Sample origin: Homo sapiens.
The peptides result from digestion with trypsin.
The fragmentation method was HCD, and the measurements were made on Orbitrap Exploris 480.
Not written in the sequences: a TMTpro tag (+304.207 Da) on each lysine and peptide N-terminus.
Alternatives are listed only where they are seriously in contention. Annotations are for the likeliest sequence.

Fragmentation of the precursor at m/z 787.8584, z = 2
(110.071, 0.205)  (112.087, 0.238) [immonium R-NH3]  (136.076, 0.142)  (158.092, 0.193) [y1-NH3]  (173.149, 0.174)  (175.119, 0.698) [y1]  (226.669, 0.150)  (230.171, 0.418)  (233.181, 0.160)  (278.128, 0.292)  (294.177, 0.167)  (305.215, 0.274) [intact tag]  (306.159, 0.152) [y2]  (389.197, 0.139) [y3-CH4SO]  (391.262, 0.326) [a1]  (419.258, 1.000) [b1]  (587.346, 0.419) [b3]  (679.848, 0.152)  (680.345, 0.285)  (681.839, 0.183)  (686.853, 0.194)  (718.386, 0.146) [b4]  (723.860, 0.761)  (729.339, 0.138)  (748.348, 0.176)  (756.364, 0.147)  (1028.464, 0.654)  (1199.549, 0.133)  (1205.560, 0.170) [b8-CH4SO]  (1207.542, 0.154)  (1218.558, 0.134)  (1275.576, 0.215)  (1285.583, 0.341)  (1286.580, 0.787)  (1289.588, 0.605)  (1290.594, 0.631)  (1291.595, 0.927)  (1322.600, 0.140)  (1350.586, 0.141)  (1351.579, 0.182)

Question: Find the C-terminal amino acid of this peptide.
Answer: R, that is, arginine.

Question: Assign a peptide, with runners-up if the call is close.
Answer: NPAMM(+15.99)QEM(+15.99)MR, 85%; or NPAMM(+15.99)QEMM(+15.99)R, 10%
The fragments leave the site open.

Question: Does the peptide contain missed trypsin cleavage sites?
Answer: There are none.